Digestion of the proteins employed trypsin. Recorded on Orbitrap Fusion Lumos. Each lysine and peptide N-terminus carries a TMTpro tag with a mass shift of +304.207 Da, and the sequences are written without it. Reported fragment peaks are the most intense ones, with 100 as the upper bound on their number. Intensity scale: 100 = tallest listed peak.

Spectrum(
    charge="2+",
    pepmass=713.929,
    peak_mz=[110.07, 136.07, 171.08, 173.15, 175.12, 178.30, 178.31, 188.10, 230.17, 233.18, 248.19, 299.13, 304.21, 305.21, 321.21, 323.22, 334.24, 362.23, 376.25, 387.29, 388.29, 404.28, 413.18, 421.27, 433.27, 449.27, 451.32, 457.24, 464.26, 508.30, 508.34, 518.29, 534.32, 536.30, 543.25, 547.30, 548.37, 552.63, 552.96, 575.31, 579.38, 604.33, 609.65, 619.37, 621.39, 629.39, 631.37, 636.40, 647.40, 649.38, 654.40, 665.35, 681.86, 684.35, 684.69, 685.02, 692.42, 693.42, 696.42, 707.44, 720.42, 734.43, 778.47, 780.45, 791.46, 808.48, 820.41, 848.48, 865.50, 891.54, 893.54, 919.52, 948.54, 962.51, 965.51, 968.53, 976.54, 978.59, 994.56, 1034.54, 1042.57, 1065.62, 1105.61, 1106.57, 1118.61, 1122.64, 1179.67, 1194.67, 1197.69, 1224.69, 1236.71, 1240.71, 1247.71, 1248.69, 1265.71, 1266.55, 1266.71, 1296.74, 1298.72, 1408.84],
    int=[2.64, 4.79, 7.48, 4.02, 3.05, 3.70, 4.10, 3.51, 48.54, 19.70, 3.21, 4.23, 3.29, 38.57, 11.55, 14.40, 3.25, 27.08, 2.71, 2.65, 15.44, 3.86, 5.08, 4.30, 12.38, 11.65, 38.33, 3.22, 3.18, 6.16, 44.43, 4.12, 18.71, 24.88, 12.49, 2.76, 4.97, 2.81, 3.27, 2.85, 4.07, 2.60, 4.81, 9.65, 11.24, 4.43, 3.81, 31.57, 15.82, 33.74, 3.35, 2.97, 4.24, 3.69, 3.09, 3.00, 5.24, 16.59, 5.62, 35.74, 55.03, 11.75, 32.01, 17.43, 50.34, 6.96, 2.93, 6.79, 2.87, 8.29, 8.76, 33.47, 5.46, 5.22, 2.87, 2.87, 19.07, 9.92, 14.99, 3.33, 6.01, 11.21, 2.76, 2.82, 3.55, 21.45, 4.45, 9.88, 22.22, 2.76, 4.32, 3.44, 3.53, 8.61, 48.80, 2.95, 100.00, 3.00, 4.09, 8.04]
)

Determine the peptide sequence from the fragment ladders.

For the precursor at m/z 713.929 in charge state 2+, the neutral mass is 1425.843 Da.

y fragments, read from the C-terminus, starting with one water and one proton (19.018):
y1 451.32: +432.30 = K(+304.21)
y2 579.38: +128.06 = Q
y3 636.40: +57.02 = G
y4 693.42: +57.02 = G
y5 780.45: +87.03 = S
y6 893.54: +113.09 = L/I
y8 1065.62: +172.08 = a gap that may be A + T (this step gives no order)
From the final y ion to the full peptide (MH+): 361.23 = G with the terminal +304.21

b ions in order from the N-terminus, measured from a proton (1.007):
b1 362.23: +361.22 = G with the terminal +304.21
b2 433.27: +71.04 = A
b3 534.32: +101.05 = T
b4 647.40: +113.08 = L/I
b5 734.43: +87.03 = S
b6 791.46: +57.03 = G
b7 848.48: +57.02 = G
b8 976.54: +128.06 = Q
Mass difference, last b ion to MH+ minus H2O: 432.30 = K(+304.21)

GATLSGGQK is the matched peptide, and its calculated mass is 1425.844 Da. The ladders do not distinguish L from I.

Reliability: 0.99
Fragment assignments:
791.46,b6
305.21,cleaved tag
451.32,y1
636.40,y3
362.23,b1
976.54,b8
534.32,b3
780.45,y5
693.42,y4
647.40,b4
433.27,b2
734.43,b5
1065.62,y8
619.37,y3-NH3
893.54,y6
848.48,b7
948.54,a8
629.39,b4-H2O
579.38,y2
334.24,a1